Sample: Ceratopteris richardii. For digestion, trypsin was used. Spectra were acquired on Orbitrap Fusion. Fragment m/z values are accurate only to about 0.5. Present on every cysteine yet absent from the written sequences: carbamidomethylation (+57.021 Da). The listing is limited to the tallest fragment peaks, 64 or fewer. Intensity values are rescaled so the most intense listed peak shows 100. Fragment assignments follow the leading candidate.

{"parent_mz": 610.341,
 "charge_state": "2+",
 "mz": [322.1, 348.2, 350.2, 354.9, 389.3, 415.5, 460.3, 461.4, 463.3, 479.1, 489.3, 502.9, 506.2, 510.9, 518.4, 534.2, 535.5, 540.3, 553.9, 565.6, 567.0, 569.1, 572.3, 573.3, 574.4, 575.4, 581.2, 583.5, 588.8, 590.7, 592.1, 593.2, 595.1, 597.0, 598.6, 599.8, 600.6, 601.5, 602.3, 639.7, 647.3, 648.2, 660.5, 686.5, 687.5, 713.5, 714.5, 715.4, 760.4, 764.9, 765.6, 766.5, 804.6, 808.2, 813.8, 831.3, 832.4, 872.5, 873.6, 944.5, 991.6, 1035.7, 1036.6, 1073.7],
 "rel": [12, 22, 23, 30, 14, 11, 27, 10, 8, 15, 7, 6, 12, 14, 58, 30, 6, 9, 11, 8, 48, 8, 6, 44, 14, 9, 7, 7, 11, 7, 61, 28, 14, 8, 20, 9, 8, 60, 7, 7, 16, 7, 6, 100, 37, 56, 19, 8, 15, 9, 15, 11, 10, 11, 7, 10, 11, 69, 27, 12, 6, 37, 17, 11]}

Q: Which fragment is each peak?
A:
  686.5 y6+
  872.5 y7+
  601.5 prec-H2O++
  518.4 y8++
  567.0 y9++
  573.3 y5+
  687.5 y6+ isotope
  1035.7 y8+
  534.2 b4+
  873.6 y7+ isotope
  460.3 y4+
  348.2 b3+
  1036.6 y8+ isotope
  647.3 b5+
  760.4 b6+
  389.3 y3+
  574.4 y5+ isotope
  506.2 a4+
  944.5 b8+
  1073.7 b9+
  461.4 y4+ isotope
  648.2 b5+ isotope

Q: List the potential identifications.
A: SPYWIIALEK (0.99)

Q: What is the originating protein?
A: Lipocalin/cytosolic fatty-acid binding domain-containing protein (KP509_39G013700, A0A8T2PYW4), residues 309 to 318 (other genes whose proteins hold it: 1).

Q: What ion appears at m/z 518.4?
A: Ion: y8++. m/z: 518.4. Corresponds to the last 8 residues (YWIIALEK), charge 2+.

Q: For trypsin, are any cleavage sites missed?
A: Zero.

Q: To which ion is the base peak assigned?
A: m/z 686.5 is y6+: the last 6 residues (IIALEK), charge 1+.